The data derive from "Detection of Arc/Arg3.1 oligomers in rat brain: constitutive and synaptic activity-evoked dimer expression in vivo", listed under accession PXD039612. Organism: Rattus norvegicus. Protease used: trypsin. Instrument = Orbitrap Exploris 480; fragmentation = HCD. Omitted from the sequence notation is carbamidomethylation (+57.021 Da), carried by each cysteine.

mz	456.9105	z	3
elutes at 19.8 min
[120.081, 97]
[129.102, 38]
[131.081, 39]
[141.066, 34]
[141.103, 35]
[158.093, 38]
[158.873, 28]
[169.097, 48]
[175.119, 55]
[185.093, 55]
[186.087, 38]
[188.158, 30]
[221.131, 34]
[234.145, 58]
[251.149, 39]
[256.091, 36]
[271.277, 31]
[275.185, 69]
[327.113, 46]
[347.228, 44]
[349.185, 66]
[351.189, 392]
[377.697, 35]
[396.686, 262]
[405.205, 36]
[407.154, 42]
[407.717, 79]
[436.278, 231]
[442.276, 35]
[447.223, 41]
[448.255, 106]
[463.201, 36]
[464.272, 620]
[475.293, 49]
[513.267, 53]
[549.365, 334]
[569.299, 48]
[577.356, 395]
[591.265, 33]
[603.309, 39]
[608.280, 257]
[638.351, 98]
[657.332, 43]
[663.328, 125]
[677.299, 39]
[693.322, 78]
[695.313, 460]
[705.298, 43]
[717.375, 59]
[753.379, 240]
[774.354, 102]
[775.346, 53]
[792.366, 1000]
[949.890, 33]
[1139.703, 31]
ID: RGHLIPSCVSSR (prob. 99%)
Elemental formula: C56H97N21O17S; Share of listed intensity explained: 70%; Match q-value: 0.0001; From protein: Phospholipid phosphatase related 2 (Plppr2, F1LR33); Organism: Rattus norvegicus; Observed mass: 1367.710 Da
Peak assignments: 792.366 = y7; 464.272 = b4; 695.313 = y6; 577.356 = b5; 351.189 = b3; 549.365 = a5; 396.686 = y7++; 608.280 = y5; 436.278 = a4; 448.255 = y4; 774.354 = y7-H2O; 349.185 = y3; 175.119 = y1; 185.093 = internal-PS; 775.346 = y7-NH3; 569.299 = y10-H2O++; 251.149 = internal-HL; 677.299 = y6-H2O; 158.093 = y1-NH3